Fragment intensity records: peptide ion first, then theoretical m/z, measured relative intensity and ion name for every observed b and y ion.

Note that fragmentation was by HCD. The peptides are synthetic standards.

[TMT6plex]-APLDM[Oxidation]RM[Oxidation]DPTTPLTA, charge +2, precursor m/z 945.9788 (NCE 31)
191.103  8% (y2)
301.207  94% (b1)
304.187  2% (y3)
398.260  3% (b2)
401.239  41% (y4)
502.287  5% (y5)
511.344  9% (b3)
596.289  49% (b8++)
626.371  100% (b4)
695.339  3% (b10++)
700.388  30% (y7)
745.863  9% (b11++)
773.406  4% (b5)
795.879  3% (y14++)
850.931  10% (b13++)
901.455  7% (b14++)
1118.551  1% (y10)
1191.570  11% (b8)
1265.586  14% (y11)
1380.613  2% (y12)
1590.750  4% (y14)

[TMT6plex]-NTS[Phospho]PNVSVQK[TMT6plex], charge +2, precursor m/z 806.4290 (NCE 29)
344.213  23% (b1)
376.276  25% (y1)
445.261  15% (b2)
504.334  22% (y2)
603.403  11% (y3)
612.259  5% (b3)
690.435  31% (y4)
823.355  5% (b5)
903.546  3% (y6)
922.423  9% (b6)
1000.599  100% (y7)
1167.597  2% (y8)
1236.582  4% (b9)

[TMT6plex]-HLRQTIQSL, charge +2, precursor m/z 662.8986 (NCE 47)
110.071  39% (imm. H)
132.102  29% (y1)
219.134  19% (y2)
347.193  3% (y3)
367.229  100% (b1)
382.740  10% (b4++)
433.264  27% (b5++)
480.313  42% (b2)
489.806  6% (b6++)
553.835  7% (b7++)
636.414  10% (b3)
845.484  9% (y7)
865.521  7% (b5)
958.568  7% (y8)
978.605  4% (b6)

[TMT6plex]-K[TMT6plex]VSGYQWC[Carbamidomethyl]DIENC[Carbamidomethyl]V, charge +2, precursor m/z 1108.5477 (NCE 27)
278.117  14% (y2)
392.160  11% (y3)
521.202  4% (y4)
587.428  10% (b1)
634.286  4% (y5)
654.379  6% (b7++)
686.497  8% (b2)
734.395  13% (b8++)
773.529  4% (b3)
791.908  100% (b9++)
830.550  3% (b4)
848.450  43% (b10++)
909.344  3% (y7)
912.971  59% (b11++)
969.993  45% (b12++)
993.613  9% (b5)
1050.008  31% (b13++)
1095.423  4% (y8)
1121.672  18% (b6)
1223.482  1% (y9)
1307.751  10% (b7)
1467.782  5% (b8)
1582.809  6% (b9)
1695.893  4% (b10)
1824.935  3% (b11)

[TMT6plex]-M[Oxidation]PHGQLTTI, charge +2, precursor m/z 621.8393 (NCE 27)
233.150  16% (y2)
334.197  7% (y3)
334.673  2% (b4++)
377.206  11% (b1)
398.702  67% (b5++)
447.281  4% (y4)
455.244  100% (b6++)
505.768  74% (b7++)
556.292  46% (b8++)
575.340  2% (y5)
611.317  22% (b3)
632.361  3% (y6)
668.339  7% (b4)
796.397  12% (b5)
866.473  4% (y8)
909.481  13% (b6)
1010.529  4% (b7)

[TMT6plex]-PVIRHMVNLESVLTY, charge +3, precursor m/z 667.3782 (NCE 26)
182.081  26% (y1)
283.129  52% (y2)
396.213  6% (y3)
531.826  2% (b7++)
588.847  3% (b8++)
645.389  7% (b9++)
709.911  19% (b10++)
753.427  45% (b11++)
802.961  100% (b12++)
859.503  85% (b13++)
910.027  15% (b14++)

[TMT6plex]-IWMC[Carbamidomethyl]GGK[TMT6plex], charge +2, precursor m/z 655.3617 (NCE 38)
325.678  2% (y4++)
343.254  100% (b1)
376.276  15% (y1)
433.297  13% (y2)
490.319  35% (y3)
529.334  41% (b2)
650.349  50% (y4)
660.374  17% (b3)
781.390  32% (y5)
820.405  7% (b4)
877.426  4% (b5)
934.448  3% (b6)
967.469  46% (y6)

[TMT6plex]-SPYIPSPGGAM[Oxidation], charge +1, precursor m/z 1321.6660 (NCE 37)
166.053  5% (y1)
237.090  2% (y2)
294.112  2% (y3)
317.202  43% (b1)
351.133  3% (y4)
414.255  4% (b2)
448.186  31% (y5)
535.218  3% (y6)
577.318  100% (b3)
632.271  6% (y7)
690.402  46% (b4)
787.455  2% (b5)
874.487  5% (b6)

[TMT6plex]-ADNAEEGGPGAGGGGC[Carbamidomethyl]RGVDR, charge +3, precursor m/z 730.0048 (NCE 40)
175.119  99% (y1)
290.146  5% (y2)
301.207  15% (b1)
301.672  5% (y5++)
389.214  3% (y3)
416.234  48% (b2)
446.236  19% (y4)
467.220  4% (y9++)
495.730  4% (y10++)
530.277  31% (b3)
601.314  41% (b4)
608.286  17% (y13++)
636.797  10% (y14++)
665.307  42% (y15++)
729.829  17% (y16++)
794.350  7% (y17++)
829.869  8% (y18++)
859.399  35% (b6)
871.889  4% (b17++)
886.890  37% (y19++)
900.400  3% (b18++)
916.421  37% (b7)
944.404  15% (y20++)
949.934  4% (b19++)
973.442  100% (b8)
990.453  3% (y10)
1007.448  39% (b20++)
1118.512  2% (y12)
1127.517  5% (b10)
1198.554  16% (b11)
1255.575  6% (b12)
1312.597  11% (b13)

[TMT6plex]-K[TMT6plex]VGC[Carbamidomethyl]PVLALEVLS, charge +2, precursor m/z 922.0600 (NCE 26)
219.134  1% (y2)
550.339  5% (b6++)
606.881  13% (b7++)
642.399  27% (b8++)
698.941  26% (b9++)
763.462  100% (b10++)
812.997  81% (b11++)
869.539  25% (b12++)
903.549  1% (b4)
1099.670  2% (b6)
1212.754  2% (b7)
1283.791  2% (b8)

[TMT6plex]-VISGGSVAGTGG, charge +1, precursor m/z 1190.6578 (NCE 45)
133.061  1% (y2)
329.239  100% (b1)
442.323  26% (b2)
529.355  11% (b3)
586.376  10% (b4)
643.398  15% (b5)
730.430  9% (b6)

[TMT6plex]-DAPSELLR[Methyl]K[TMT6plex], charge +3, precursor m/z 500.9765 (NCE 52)
345.197  100% (b1)
376.276  62% (y1)
386.784  3% (y4++)
416.234  74% (b2)
513.287  8% (b3)
543.348  2% (y7++)
578.866  1% (y8++)
600.319  20% (b4)
729.362  26% (b5)
842.446  4% (b6)
1085.688  1% (y7)